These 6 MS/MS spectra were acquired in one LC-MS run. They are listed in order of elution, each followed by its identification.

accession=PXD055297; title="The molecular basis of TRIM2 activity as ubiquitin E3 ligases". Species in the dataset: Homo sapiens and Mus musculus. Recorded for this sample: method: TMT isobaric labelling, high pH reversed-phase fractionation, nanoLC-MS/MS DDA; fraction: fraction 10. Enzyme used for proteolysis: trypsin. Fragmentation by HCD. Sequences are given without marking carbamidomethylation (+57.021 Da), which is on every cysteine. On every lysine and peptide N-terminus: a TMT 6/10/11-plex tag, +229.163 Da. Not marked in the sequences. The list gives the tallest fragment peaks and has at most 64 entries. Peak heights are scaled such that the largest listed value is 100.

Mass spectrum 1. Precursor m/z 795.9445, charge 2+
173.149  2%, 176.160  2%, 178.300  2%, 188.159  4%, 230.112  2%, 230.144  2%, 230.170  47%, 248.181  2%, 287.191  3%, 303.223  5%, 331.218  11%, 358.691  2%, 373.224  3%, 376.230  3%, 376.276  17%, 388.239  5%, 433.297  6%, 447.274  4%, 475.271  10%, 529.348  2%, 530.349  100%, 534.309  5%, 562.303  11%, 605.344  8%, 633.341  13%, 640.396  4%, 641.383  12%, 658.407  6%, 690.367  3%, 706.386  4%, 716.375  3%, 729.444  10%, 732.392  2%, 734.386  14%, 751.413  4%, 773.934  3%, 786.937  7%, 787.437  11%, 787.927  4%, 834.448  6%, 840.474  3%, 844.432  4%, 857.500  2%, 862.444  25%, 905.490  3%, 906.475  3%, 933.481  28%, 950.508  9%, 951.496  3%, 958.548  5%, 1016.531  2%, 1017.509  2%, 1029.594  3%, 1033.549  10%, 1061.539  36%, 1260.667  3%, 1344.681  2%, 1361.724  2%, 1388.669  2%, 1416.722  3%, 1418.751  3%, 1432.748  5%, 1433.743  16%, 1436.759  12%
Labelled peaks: 376.276 (y1+ +K), 433.297 (y2+ +G), 530.349 (y3+ +P), 658.407 (y4+ +Q), 729.444 (y5+ +A), 857.500 (y6+ +Q), 958.548 (y7+ +T), 1029.594 (y8+ +A), 1260.667 (y11+ +GSS), 331.218 (b1+ +T), 388.239 (b2+ +G), 475.271 (b3+ +S), 562.303 (b4+ +S), 633.341 (b5+ +A), 734.386 (b6+ +T), 862.444 (b7+ +Q), 933.481 (b8+ +A), 1061.539 (b9+ +Q), 640.396 (y4-H2O+), 641.383 (y4-NH3+), 840.474 (y6-NH3+), 716.375 (b6-H2O+), 844.432 (b7-H2O+), 303.223 (a1+), 447.274 (a3+), 534.309 (a4+), 605.344 (a5+), 834.448 (a7+), 905.490 (a8+), 1033.549 (a9+), 786.937 (precursor-H2O++), 787.437 (precursor-NH3++), 230.112 (int. TQ), 230.170 (whole tag)
Top candidate: TGSSATQAQPGK
Estimated probability: 99%
PTMs: only the fixed ones; Cleavages seen: 11 of 11

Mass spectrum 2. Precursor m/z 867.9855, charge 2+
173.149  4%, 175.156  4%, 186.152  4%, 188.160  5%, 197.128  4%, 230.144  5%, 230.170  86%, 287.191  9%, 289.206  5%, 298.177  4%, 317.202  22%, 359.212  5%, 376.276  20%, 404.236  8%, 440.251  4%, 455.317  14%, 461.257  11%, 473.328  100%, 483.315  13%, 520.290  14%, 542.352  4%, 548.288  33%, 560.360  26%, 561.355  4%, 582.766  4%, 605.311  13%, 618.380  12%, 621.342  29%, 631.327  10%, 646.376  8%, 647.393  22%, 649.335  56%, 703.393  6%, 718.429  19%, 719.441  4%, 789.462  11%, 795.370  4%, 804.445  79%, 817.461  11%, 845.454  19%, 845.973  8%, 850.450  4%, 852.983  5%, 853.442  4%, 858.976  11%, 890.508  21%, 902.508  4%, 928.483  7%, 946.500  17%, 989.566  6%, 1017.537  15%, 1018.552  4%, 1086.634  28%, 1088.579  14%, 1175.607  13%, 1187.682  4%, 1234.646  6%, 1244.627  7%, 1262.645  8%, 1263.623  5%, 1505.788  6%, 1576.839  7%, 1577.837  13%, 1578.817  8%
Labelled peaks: 376.276 (y1+ +K), 473.328 (y2+ +P), 560.360 (y3+ +S), 647.393 (y4+ +S), 718.429 (y5+ +A), 789.462 (y6+ +A), 890.508 (y7+ +T), 1086.634 (y9+ +PV), 1187.682 (y10+ +T), 317.202 (b1+ +S), 404.236 (b2+ +S), 461.257 (b3+ +G), 548.288 (b4+ +S), 649.335 (b5+ +T), 845.454 (b7+ +PV), 946.500 (b8+ +T), 1017.537 (b9+ +A), 1088.579 (b10+ +A), 1175.607 (b11+ +S), 1262.645 (b12+ +S), 455.317 (y2-H2O+), 542.352 (y3-H2O+), 631.327 (b5-H2O+), 928.483 (b8-H2O+), 1244.627 (b12-H2O+), 289.206 (a1+), 520.290 (a4+), 621.342 (a5+), 817.461 (a7+), 1234.646 (a12+), 858.976 (precursor-H2O++), 197.128 (int. PV), 298.177 (int. TPV), 440.251 (int. PVTAA), 230.170 (whole tag)
Top candidate: SSGSTPVTAASSPK
Estimated probability: 99%
PTMs: only the fixed ones; Cleavages seen: 12 of 13

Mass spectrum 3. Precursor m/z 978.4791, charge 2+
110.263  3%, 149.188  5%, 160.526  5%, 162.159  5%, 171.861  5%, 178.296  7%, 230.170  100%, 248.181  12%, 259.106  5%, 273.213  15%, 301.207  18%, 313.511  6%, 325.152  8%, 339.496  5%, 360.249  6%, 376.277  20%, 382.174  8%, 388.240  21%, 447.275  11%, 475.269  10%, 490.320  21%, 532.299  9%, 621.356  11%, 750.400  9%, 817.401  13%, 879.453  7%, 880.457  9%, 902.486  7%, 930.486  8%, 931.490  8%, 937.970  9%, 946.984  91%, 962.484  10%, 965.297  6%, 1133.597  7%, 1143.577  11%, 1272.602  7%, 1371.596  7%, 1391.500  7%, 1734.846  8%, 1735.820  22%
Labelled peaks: 376.277 (y1+ +K), 490.320 (y2+ +N), 621.356 (y3+ +M), 750.400 (y4+ +E), 879.453 (y5+ +E), 301.207 (b1+ +A), 388.240 (b2+ +S), 475.269 (b3+ +S), 532.299 (b4+ +G), 817.401 (b9+), 930.486 (b10+ +L), 962.484 (y6-CH4SO+), 273.213 (a1+), 360.249 (a2+), 447.275 (a3+), 902.486 (a10+), 259.106 (int. SGGG), 230.170 (whole tag), 931.490 (b10+ M+1)
Top candidate: ASSGGGGGGLM[Oxidation]EEMNK
Estimated probability: 99%
PTMs: oxidation on M11; Cleavages seen: 11 of 15

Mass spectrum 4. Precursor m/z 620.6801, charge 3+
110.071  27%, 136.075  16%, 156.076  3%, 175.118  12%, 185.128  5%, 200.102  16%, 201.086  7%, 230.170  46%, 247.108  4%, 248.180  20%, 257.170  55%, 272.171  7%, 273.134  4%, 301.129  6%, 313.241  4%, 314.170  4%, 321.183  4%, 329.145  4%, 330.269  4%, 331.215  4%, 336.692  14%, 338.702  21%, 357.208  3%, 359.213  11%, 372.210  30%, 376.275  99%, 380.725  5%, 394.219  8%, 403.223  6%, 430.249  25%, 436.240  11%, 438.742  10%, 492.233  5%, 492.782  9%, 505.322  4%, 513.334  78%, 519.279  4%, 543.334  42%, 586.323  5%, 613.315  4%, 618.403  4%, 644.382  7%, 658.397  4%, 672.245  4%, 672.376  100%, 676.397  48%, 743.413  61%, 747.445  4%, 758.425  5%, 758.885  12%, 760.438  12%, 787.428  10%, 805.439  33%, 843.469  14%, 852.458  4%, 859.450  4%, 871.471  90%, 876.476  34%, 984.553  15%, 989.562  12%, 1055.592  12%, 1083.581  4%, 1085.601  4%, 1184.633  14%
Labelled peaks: 376.275 (y1+ +K), 513.334 (y2+ +H), 257.170 (y2++), 676.397 (y3+ +Y), 338.702 (y3++), 805.439 (y4+ +E), 403.223 (y4++), 876.476 (y5+ +A), 438.742 (y5++), 989.562 (y6+ +L), 359.213 (b1+ +E), 430.249 (b2+ +A), 543.334 (b3+ +I), 672.376 (b4+ +E), 743.413 (b5+ +A), 871.471 (b6+ +Q), 984.553 (b7+ +L), 1055.592 (b8+ +A), 1184.633 (b9+ +E), 787.428 (y4-H2O+), 394.219 (y4-H2O++), 859.450 (y5-NH3+), 586.323 (y8-NH3++), 331.215 (a1+), 644.382 (a4+), 185.128 (int. AI), 200.102 (int. AQ), 201.086 (int. EA), 273.134 (int. YH-CO), 301.129 (int. YH), 314.170 (int. AIE), 329.145 (int. EAQ), 110.071 (imm H), 136.075 (imm Y), 230.170 (whole tag)
Top candidate: EAIEAQLAEYHK
Estimated probability: 99%
PTMs: only the fixed ones; Cleavages seen: 11 of 11

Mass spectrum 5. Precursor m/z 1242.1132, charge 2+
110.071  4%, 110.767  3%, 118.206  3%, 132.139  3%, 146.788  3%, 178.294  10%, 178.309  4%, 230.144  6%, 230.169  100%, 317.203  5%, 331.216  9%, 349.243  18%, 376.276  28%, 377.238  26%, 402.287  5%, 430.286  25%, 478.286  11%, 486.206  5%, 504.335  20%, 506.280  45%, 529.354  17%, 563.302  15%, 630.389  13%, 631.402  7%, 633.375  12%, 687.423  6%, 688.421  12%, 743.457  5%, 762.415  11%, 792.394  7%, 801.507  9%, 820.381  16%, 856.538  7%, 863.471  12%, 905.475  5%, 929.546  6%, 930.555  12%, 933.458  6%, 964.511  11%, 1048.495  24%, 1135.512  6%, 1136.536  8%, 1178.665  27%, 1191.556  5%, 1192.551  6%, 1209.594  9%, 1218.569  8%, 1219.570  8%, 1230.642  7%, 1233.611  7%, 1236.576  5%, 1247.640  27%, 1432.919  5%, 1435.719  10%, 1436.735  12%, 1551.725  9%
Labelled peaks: 376.276 (y1+ +K), 504.335 (y2+ +Q), 633.375 (y3+ +E), 762.415 (y4+ +E), 863.471 (y5+ +T), 964.511 (y6+ +T), 1247.640 (y8+ +PW), 1435.719 (y10+ +ST), 377.238 (b1+ +F), 506.280 (b2+ +E), 563.302 (b3+ +G), 820.381 (b5+ +PC), 933.458 (b6+ +I), 1048.495 (b7+ +D), 1135.512 (b8+ +S), 1236.576 (b9+ +T), 1218.569 (b9-H2O+), 349.243 (a1+), 478.286 (a2+), 792.394 (a5+), 905.475 (a6+), 1233.611 (precursor-NH3++), 230.169 (whole tag), 1219.570 (b9-H2O+ M+1)
Top candidate: FEGPCIDSTPWTTEEQK
Estimated probability: 99%
PTMs: only the fixed ones; Cleavages seen: 14 of 16

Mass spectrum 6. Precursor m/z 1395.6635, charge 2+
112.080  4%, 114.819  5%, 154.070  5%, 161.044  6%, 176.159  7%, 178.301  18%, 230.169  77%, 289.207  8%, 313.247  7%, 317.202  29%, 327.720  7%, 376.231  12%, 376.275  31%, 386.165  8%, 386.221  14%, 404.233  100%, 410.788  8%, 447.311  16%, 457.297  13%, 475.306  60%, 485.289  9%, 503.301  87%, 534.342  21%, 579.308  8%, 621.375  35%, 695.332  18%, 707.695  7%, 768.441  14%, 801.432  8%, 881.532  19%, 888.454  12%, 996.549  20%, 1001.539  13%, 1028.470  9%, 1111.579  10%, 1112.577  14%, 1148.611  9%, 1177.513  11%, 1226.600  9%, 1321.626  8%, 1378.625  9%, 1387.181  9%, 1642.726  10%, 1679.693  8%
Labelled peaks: 376.275 (y1+ +K), 447.311 (y2+ +A), 534.342 (y3+ +S), 621.375 (y4+ +S), 768.441 (y5+ +F), 881.532 (y6+ +L), 996.549 (y7+ +D), 1111.579 (y8+ +D), 1226.600 (y9+ +D), 1642.726 (y13+), 317.202 (b1+ +S), 404.233 (b2+ +S), 503.301 (b3+ +V), 801.432 (b7+), 888.454 (b8+ +S), 1001.539 (b9+ +L), 1148.611 (b10+ +F), 386.221 (b2-H2O+), 485.289 (b3-H2O+), 289.207 (a1+), 475.306 (a3+), 386.165 (int. PSGGS), 230.169 (whole tag), 1112.577 (y8+ M+1)
Top candidate: SSVPSGGSLFGDDEDDDLFSSAK
Estimated probability: 99%
PTMs: only the fixed ones; Cleavages seen: 16 of 22